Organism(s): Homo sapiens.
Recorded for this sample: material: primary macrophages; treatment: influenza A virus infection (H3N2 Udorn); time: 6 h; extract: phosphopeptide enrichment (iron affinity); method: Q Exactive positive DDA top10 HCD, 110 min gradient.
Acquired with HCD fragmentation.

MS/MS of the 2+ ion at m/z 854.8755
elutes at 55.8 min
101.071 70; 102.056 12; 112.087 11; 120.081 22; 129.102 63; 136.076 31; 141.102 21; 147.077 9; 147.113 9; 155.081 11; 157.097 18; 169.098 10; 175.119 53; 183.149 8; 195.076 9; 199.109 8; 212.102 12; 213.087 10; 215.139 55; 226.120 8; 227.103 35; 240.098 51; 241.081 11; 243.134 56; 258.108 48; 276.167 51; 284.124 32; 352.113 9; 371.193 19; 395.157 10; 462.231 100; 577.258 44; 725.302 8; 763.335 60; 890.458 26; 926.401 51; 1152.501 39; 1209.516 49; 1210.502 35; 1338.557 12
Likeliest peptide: IEQEGPEYWDGETR
P(correct): 99%
PTMs: none; Elemental formula: C74H105N19O28
Ions assigned: 101.071 -> Q immonium | 102.056 -> E immonium | 112.087 -> R-NH3 immonium | 136.076 -> Y immonium | 155.081 -> internal-GP | 175.119 -> y(1) | 199.109 -> internal-PE-CO | 215.139 -> a(2) | 227.103 -> internal-PE | 240.098 -> internal-EQ-H2O | 243.134 -> b(2) | 258.108 -> internal-EQ | 276.167 -> y(2) | 284.124 -> internal-EGP | 371.193 -> b(3) | 462.231 -> y(4) | 577.258 -> y(5) | 725.302 -> y(12)-NH3^2+ | 763.335 -> y(6) | 926.401 -> y(7) | 1152.501 -> y(9) | 1209.516 -> y(10) | 1338.557 -> y(11)